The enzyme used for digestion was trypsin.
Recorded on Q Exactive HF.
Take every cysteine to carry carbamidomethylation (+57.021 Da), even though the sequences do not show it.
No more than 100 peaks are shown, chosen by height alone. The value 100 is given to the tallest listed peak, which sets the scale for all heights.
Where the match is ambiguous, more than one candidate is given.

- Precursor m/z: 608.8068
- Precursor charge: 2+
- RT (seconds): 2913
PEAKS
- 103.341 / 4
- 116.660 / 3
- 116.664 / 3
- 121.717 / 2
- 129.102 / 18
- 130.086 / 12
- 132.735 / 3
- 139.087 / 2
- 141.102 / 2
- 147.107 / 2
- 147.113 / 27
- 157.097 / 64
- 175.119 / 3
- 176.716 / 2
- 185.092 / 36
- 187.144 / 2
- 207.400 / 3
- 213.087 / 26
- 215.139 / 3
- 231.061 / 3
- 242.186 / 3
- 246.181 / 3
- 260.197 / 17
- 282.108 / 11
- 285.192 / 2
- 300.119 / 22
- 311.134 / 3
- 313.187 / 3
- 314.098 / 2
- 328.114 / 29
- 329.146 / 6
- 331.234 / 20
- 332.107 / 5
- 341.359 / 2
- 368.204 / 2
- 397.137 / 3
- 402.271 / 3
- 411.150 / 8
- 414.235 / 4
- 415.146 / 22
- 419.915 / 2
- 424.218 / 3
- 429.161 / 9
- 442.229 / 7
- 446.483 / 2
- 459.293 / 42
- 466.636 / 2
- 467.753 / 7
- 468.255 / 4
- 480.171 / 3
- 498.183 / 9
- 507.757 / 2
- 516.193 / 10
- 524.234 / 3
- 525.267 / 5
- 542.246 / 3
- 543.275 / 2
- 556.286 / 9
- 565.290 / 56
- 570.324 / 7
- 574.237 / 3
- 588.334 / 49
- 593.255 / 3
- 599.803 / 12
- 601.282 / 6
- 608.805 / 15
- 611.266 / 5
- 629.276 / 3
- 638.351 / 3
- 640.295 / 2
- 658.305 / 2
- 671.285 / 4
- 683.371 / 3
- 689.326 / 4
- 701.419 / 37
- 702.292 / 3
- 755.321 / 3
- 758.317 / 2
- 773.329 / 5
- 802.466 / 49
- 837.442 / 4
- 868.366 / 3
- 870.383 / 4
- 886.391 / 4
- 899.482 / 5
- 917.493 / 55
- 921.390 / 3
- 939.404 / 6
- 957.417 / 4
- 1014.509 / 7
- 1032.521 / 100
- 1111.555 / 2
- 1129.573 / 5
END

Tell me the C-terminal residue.
That is lysine (K).

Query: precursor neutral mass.
The calculation (m/z − 1.00728) × 2 returns 1215.599 Da.

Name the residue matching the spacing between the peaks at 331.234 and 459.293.
Peak-to-peak difference 128.059; matches glutamine (Q), residue mass 128.059.

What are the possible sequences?
1) DDVDAIEQAIK (confidence 0.99)

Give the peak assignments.
129.102 y1-H2O+ | 130.086 y1-NH3+ | 147.113 y1+ | 231.061 b2+ | 242.186 y2-H2O+ | 260.197 y2+ | 311.134 int(EQA-H2O) | 313.187 int(QAI) | 329.146 int(EQA) | 331.234 y3+ | 442.229 int(AIEQ) | 459.293 y4+ | 498.183 b5-H2O+ | 516.193 b5+ | 570.324 y5-H2O+ | 588.334 y5+ | 599.803 prec-H2O++ | 601.282 a6+ | 608.805 prec++ | 611.266 b6-H2O+ | 629.276 b6+ | 701.419 y6+ | 758.317 b7+ | 868.366 b8-H2O+ | 939.404 b9-H2O+ | 957.417 b9+

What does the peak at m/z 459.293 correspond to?
m/z 459.293 is assigned as y4+, that is, the last 4 residues (QAIK), charge 1+.

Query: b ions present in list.
b2, b5, b6, b7 and b9.

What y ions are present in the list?
y1, y2, y3, y4, y5 and y6.

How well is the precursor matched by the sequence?
The m/z should be 608.8064 in theory, so the error is +0.6 ppm.